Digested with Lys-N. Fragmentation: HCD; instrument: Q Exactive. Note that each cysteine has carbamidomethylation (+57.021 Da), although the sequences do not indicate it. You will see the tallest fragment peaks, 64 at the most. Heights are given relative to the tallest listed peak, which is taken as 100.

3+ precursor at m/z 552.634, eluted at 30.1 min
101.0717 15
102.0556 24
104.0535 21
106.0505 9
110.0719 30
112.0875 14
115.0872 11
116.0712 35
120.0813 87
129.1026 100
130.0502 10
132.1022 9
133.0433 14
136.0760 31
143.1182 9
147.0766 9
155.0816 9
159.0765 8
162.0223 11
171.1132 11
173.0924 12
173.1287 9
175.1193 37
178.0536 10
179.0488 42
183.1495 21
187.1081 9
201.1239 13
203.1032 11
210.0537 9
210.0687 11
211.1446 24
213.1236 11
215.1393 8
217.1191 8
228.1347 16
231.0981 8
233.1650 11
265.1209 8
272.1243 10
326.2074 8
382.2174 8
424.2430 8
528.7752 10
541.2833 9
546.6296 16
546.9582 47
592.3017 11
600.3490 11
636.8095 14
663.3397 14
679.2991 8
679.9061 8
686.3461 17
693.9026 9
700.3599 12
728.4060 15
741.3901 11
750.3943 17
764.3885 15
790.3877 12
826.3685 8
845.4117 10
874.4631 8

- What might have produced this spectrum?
  KRVSEQFTAMFRR
Match confidence: high, 99%

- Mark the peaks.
  101.0717 -> immonium Q | 102.0556 -> immonium E | 104.0535 -> immonium M | 112.0875 -> immonium R-NH3 | 120.0813 -> immonium F | 175.1193 -> y1 | 528.7752 -> y8++ | 546.6296 -> p-H2O+++ | 546.9582 -> p-NH3+++ | 592.3017 -> y4-NH3 | 600.3490 -> b5 | 636.8095 -> y10++ | 663.3397 -> b11++ | 686.3461 -> y11++ | 728.4060 -> b6 | 741.3901 -> b12++

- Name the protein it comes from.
  Tubulin domain-containing protein (A0A1I8F350), residues 270 to 282; the same sequence is also encoded elsewhere (other genes: 26).